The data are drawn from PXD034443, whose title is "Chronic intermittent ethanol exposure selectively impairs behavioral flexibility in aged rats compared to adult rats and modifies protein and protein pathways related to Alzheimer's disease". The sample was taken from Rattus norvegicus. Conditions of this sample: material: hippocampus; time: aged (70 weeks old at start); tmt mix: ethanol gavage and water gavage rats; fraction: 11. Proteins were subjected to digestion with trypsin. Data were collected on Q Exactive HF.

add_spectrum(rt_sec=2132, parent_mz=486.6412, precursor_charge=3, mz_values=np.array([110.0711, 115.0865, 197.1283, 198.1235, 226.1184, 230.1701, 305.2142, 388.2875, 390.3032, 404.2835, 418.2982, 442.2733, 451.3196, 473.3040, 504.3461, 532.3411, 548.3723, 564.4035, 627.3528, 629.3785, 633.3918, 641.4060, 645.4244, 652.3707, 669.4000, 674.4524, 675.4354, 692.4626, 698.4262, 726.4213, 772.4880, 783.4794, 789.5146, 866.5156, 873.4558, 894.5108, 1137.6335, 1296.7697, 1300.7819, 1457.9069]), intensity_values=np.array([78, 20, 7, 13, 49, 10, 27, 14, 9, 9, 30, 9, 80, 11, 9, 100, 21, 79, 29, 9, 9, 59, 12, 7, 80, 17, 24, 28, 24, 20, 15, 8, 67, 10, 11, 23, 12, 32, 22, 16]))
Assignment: (+304.21)-INHPQIK(+304.21), probability 99%
Precursor error: +0.4 ppm | Share of listed intensity explained: 74% | Bonds covered: 6 of 6 | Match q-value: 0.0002 | Stretches of unproven order: none
Matched peaks: 110.0711 -> immonium H | 198.1235 -> internal PQ-CO | 226.1184 -> internal PQ | 305.2142 -> tag ion | 390.3032 -> a1 | 418.2982 -> b1 | 451.3196 -> y1 | 504.3461 -> a2 | 532.3411 -> b2 | 564.4035 -> y2 | 641.4060 -> a3 | 652.3707 -> b3-NH3 | 669.4000 -> b3 | 674.4524 -> y3-H2O | 675.4354 -> y3-NH3 | 692.4626 -> y3 | 772.4880 -> y4-NH3 | 789.5146 -> y4 | 866.5156 -> a5 | 894.5108 -> b5 | 1457.9069 -> p